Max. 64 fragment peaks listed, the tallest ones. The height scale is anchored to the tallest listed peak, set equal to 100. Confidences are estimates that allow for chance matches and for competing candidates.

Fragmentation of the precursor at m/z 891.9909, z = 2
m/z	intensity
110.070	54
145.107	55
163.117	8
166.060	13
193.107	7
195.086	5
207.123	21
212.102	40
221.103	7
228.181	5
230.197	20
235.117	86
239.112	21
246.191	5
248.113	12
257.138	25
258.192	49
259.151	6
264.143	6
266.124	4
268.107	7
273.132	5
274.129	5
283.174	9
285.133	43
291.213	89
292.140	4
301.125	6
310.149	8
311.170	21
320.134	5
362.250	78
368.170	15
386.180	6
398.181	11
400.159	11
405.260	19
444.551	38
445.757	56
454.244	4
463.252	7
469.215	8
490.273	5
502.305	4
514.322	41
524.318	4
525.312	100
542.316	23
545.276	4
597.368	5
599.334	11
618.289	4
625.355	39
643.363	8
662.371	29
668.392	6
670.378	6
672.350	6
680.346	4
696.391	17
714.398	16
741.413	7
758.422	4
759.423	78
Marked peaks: 291.213 y1 | 362.250 y2 | 525.312 y3 | 662.371 y4 | 759.423 y5 | 258.192 b1 | 405.260 b2 | 542.316 b3 | 643.363 b4 | 714.398 b5 | 463.252 b7(2+) | 625.355 b4-H2O | 696.391 b5-H2O | 454.244 b7-H2O(2+) | 230.197 a1 | 514.322 a3 | 207.123 int. PH-CO | 212.102 int. PN | 221.103 int. HT-H2O | 235.117 int. PH | 239.112 int. HT | 257.138 int. FH-CO | 273.132 int. HY-CO | 285.133 int. FH | 292.140 int. HTA-H2O | 301.125 int. HY | 310.149 int. HTA | 311.170 int. PNV | 368.170 int. FHT-H2O | 386.180 int. FHT | 398.181 int. PHY | 469.215 int. PHYA | 545.276 int. PNVPH | 110.070 imm. H | 145.107 tag ion
Putative peptide: (+144.10)-LFHTAPNVPHYAK(+144.10)
Match confidence: 99%
Other candidates: none close
Theoretical neutral mass: 1781.9821 Da
Mass error: -8.3 ppm
Observed mass: 1781.967 Da
Order taken from the database: P6-N7

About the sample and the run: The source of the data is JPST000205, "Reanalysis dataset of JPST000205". Species: Homo sapiens. Recorded for this sample: strain: HCT116; material: cells; health: colorectal cancer; itraq mix: metastatic clone (116, 117) vs non-metastatic parent clone (114, 115). Digest: trypsin. The mass spectrometer was LTQ Orbitrap Velos.